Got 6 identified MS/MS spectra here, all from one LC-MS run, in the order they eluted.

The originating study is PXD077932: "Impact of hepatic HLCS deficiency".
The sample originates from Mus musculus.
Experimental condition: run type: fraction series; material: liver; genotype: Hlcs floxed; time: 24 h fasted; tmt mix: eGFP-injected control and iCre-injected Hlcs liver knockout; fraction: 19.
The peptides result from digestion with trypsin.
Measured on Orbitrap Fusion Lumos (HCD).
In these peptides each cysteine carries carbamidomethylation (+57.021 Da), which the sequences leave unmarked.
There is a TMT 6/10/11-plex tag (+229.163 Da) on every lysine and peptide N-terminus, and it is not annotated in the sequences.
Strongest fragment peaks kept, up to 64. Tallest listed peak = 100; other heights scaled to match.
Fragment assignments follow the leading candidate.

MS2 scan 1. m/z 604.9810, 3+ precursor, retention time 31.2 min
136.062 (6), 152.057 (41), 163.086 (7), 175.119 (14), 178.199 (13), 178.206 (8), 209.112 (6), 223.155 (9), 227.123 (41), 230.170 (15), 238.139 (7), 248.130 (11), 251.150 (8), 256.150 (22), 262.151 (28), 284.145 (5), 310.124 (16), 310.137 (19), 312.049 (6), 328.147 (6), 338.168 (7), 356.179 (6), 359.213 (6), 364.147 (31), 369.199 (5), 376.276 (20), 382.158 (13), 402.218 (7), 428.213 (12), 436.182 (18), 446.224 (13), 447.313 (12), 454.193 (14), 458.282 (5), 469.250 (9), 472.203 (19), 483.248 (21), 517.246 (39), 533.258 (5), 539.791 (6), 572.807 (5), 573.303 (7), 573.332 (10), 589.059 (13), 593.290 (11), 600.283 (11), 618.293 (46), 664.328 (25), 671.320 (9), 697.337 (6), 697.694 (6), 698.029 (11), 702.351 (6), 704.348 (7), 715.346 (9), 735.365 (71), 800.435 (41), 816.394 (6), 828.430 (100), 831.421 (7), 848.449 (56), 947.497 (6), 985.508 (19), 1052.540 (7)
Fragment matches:
175.119 y1 +R
369.199 y3 +GH
593.290 y5 +SH
664.328 y6 +A
735.365 y7 +A
848.449 y8 +L
985.508 y9 +H
402.218 b2 +GD
517.246 b3 +D
618.293 b4 +T
715.346 b5 +P
828.430 b6 +L
483.248 b7(2+) +H
539.791 b8(2+) +L
831.421 y8-NH3
600.283 b4-H2O
697.337 b5-H2O
800.435 a6
223.155 LH-CO internal
251.150 LH internal
230.170 cleaved tag
Candidates, best first:
1. GDDTPLHLAASHGHR: 99%
Molecular formula: C74[13C]4H122N25[15N]O24
Theoretical neutral mass: 1811.9230 Da
Mass error: -1.0 ppm
Bond coverage: 11 of 14

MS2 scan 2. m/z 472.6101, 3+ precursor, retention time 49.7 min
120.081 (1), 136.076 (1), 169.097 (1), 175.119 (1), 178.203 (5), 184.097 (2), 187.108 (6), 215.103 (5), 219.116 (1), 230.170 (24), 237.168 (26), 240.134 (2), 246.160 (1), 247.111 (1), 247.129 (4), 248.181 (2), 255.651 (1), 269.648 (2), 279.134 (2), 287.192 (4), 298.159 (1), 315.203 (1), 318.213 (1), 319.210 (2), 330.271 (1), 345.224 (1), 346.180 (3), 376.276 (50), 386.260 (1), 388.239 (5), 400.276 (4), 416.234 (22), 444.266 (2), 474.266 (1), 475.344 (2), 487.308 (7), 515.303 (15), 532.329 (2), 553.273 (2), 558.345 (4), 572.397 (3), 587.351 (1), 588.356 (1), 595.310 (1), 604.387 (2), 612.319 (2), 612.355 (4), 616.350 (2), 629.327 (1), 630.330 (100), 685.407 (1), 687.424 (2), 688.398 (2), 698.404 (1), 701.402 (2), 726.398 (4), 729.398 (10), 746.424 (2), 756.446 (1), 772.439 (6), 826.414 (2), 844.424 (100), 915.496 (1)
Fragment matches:
376.276 y1 +K
237.168 y2(2+) +P
572.397 y3 +V
687.424 y4 +D
287.192 b1 +G
416.234 b2 +E
515.303 b3 +V
630.330 b4 +D
729.398 b5 +V
844.424 b6 +D
612.319 b4-H2O
826.414 b6-H2O
388.239 a2
487.308 a3
701.402 a5
187.108 VD-CO internal
215.103 VD internal
230.170 cleaved tag
Candidates, best first:
1. GEVDVDVPK: 99%
Molecular formula: C57[13C]8H108N12[15N]2O20
Theoretical neutral mass: 1414.8073 Da
Mass error: +0.8 ppm
Bond coverage: 8 of 8

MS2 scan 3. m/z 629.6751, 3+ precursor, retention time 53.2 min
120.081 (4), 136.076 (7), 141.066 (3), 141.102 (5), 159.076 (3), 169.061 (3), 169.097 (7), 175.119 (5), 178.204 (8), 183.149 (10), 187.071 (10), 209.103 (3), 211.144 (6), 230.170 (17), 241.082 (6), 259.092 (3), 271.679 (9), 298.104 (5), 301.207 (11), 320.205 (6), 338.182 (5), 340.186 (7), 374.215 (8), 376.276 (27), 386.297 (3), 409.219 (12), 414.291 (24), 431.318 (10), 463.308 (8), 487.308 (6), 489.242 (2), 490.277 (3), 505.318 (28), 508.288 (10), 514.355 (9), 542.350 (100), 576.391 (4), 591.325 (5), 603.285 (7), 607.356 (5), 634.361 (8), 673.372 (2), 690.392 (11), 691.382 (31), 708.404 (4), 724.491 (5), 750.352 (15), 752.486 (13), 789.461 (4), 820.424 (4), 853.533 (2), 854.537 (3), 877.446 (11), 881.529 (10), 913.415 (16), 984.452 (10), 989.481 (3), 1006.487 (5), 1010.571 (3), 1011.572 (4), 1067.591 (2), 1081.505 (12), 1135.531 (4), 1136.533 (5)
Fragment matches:
376.276 y1 +K
505.318 y2 +E
634.361 y3 +E
691.382 y4 +G
820.424 y5 +E
877.446 y6 +G
1006.487 y7 +E
1135.531 y8 +E
301.207 b1 +A
414.291 b2 +L
542.350 b3 +Q
752.486 b5 +PL
881.529 b6 +E
1010.571 b7 +E
1067.591 b8 +G
487.308 y2-H2O
673.372 y4-H2O
386.297 a2
514.355 a3
724.491 a5
853.533 a6
159.076 EG-CO internal
169.061 EG-H2O internal
183.149 PL-CO internal
187.071 EG internal
211.144 PL internal
241.082 EE-H2O internal
259.092 EE internal
340.186 PLE internal
230.170 cleaved tag
1136.533 y8 isotope
Candidates, best first:
1. ALQPLEEGEGEEK: 99%
Molecular formula: C76[13C]8H137N17[15N]2O29
Theoretical neutral mass: 1886.0039 Da
Mass error: -0.2 ppm
Bond coverage: 11 of 12

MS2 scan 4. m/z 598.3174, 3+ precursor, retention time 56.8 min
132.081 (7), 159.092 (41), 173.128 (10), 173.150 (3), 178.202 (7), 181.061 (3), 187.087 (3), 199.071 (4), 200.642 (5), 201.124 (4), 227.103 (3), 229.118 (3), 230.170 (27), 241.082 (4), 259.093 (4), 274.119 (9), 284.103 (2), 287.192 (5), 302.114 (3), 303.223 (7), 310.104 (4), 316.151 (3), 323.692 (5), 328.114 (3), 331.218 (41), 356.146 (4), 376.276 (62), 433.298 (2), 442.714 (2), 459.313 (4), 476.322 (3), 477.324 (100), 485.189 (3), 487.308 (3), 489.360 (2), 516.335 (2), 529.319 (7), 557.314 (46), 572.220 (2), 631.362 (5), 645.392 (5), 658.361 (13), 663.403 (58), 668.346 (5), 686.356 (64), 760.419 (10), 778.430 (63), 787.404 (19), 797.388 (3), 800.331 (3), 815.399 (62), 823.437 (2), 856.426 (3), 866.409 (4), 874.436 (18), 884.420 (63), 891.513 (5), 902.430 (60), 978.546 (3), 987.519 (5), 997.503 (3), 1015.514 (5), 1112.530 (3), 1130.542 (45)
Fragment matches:
376.276 y1 +K
477.324 y2 +T
663.403 y3 +W
778.430 y4 +D
891.513 y5 +I
978.546 y6 +S
331.218 b1 +T
557.314 b3 +PE
686.356 b4 +E
815.399 b5 +E
902.430 b6 +S
1015.514 b7 +I
1130.542 b8 +D
459.313 y2-H2O
645.392 y3-H2O
323.692 y3-NH3(2+)
760.419 y4-H2O
668.346 b4-H2O
797.388 b5-H2O
884.420 b6-H2O
997.503 b7-H2O
1112.530 b8-H2O
303.223 a1
529.319 a3
658.361 a4
787.404 a5
874.436 a6
987.519 a7
173.128 SI-CO internal
201.124 SI internal
227.103 PE internal
229.118 ID internal
241.082 EE-H2O internal
259.093 EE internal
274.119 DW-CO internal
302.114 DW internal
316.151 SID internal
356.146 PEE internal
485.189 PEEE internal
572.220 PEEES internal
159.092 immonium W
230.170 cleaved tag
Candidates, best first:
1. TPEEESIDWTK: 99%
Molecular formula: C74[13C]8H127N15[15N]2O27
Theoretical neutral mass: 1791.9296 Da
Mass error: +0.4 ppm
Bond coverage: 9 of 10

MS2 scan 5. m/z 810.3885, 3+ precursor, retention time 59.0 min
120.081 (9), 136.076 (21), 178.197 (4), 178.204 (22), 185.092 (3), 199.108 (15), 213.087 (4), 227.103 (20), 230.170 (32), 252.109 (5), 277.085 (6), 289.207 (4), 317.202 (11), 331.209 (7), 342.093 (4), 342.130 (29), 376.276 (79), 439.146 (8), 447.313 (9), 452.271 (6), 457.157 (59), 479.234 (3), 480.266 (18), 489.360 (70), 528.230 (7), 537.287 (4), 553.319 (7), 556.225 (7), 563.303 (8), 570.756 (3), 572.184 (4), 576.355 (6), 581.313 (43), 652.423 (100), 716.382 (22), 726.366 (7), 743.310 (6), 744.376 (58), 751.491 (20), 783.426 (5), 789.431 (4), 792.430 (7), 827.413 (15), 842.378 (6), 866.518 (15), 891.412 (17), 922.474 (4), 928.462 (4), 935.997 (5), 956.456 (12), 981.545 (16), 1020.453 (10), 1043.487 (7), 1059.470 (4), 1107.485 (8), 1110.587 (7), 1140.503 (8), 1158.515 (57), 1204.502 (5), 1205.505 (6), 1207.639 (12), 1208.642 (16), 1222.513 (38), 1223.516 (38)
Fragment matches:
376.276 y1 +K
489.360 y2 +L
652.423 y3 +Y
751.491 y4 +V
866.518 y5 +D
981.545 y6 +D
1110.587 y7 +E
1207.639 y8 +P
317.202 b1 +S
480.266 b2 +Y
581.313 b3 +T
744.376 b4 +Y
891.412 b5 +M[Oxidation]
1020.453 b6 +E
1107.485 b7 +S
1222.513 b8 +D
563.303 b3-H2O
726.366 b4-H2O
827.413 b5-CH4SO
956.456 b6-CH4SO
1043.487 b7-CH4SO
1158.515 b8-CH4SO
1204.502 b8-H2O
289.207 a1
452.271 a2
553.319 a3
716.382 a4
185.092 DP-CO internal
199.108 PE-CO internal
213.087 DP internal
227.103 PE internal
277.085 M[Oxidation]E internal
342.130 DPE internal
457.157 DPED internal
556.225 PEDDV internal
136.076 immonium Y
230.170 cleaved tag
1205.505 b8-H2O isotope
1208.642 y8 isotope
1223.516 b8 isotope
Candidates, best first:
1. SYTYM[Oxidation]ESDPEDDVYLK: 99%
Molecular formula: C102[13C]8H163N19[15N]2O38S
Theoretical neutral mass: 2428.1398 Da
Mass error: +1.6 ppm
Bond coverage: 15 of 15

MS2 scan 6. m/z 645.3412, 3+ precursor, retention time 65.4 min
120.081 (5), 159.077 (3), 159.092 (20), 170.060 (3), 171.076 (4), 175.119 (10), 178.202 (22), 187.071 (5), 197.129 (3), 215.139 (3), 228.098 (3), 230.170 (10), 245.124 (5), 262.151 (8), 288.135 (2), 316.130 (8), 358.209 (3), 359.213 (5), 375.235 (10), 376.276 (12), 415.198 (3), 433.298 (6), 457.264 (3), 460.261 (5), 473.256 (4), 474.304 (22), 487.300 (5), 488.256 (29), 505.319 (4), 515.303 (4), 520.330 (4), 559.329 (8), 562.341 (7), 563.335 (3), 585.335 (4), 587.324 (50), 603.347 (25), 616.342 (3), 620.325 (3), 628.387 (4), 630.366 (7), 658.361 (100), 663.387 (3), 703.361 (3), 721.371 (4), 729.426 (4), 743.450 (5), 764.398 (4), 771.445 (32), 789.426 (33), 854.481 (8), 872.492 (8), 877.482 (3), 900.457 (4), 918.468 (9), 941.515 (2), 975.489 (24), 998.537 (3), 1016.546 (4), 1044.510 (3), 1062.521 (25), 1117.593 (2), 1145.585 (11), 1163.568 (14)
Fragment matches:
175.119 y1 +R
262.151 y2 +S
375.235 y3 +L
474.304 y4 +V
603.347 y5 +E
789.426 y6 +W
918.468 y7 +E
975.489 y8 +G
1062.521 y9 +S
1163.568 y10 +T
359.213 b1 +E
488.256 b2 +E
587.324 b3 +V
658.361 b4 +A
771.445 b5 +L
872.492 b6 +T
1016.546 b8 +SG
1145.585 b9 +E
245.124 y2-NH3
358.209 y3-NH3
585.335 y5-H2O
900.457 y7-H2O
1044.510 y9-H2O
854.481 b6-H2O
941.515 b7-H2O
998.537 b8-H2O
460.261 a2
559.329 a3
630.366 a4
743.450 a5
1117.593 a9
159.077 GE-CO internal
187.071 GE internal
197.129 LT-H2O internal
215.139 LT internal
288.135 EW-CO internal
316.130 EW internal
415.198 WEV internal
159.092 immonium W
230.170 cleaved tag
Candidates, best first:
1. EEVALTSGEWEVLSR: 99%
Molecular formula: C82[13C]4H137N20[15N]O29
Theoretical neutral mass: 1932.9996 Da
Mass error: +1.1 ppm
Bond coverage: 14 of 14
Apparently also in the isolation window: DLGLSESGEDVNAAILDESGK, 4+, precursor 645.09. Ions: y1 376.276, y2 433.298, b3 515.303, y3 520.330, b4 628.387, y5 764.398, y6 877.482